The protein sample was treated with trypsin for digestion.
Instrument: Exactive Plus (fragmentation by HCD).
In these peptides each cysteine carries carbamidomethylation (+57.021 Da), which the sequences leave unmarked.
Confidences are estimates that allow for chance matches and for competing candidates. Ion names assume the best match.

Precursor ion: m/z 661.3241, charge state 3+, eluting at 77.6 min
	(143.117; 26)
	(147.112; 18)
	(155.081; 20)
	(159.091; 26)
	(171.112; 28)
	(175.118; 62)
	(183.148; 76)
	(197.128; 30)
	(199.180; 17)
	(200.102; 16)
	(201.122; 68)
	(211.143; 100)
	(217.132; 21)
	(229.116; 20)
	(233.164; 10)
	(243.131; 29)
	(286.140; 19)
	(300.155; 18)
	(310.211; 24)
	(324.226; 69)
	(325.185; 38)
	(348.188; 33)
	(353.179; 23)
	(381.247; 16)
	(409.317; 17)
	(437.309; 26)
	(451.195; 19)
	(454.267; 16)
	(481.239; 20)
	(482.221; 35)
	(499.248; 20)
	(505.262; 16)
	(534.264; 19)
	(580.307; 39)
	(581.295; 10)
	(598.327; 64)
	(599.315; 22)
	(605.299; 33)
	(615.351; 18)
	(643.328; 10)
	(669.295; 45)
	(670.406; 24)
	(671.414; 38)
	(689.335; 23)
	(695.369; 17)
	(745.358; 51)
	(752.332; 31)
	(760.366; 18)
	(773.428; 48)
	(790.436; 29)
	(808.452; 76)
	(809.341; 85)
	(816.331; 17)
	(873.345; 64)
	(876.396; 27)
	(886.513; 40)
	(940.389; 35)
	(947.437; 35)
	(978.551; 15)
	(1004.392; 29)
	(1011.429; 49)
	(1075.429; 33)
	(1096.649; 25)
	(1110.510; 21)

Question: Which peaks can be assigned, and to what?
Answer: 175.118 y1 +R; 451.195 y3 +M(+15.99)E; 669.295 y5 +AF; 816.331 y6 +M(+15.99); 873.345 y7 +G; 1004.392 y8 +M; 1075.429 y9 +A; 200.102 b2 +QA; 499.248 b5 +GLE; 695.369 b7 +VP; 808.452 b8 +L; 978.551 b10 +VA; 534.264 y4-CH4SO; 605.299 y5-CH4SO; 752.332 y6-CH4SO; 1011.429 y9-CH4SO; 353.179 b4-NH3; 481.239 b5-H2O; 482.221 b5-NH3; 580.307 b6-H2O; 581.295 b6-NH3; 790.436 b8-H2O; 300.155 int(GLE); 310.211 int(VPL); 381.247 int(PLVA)

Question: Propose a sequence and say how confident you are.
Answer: QAGLEVPLVAMGM(+15.99)AFM(+15.99)ER, probability 99%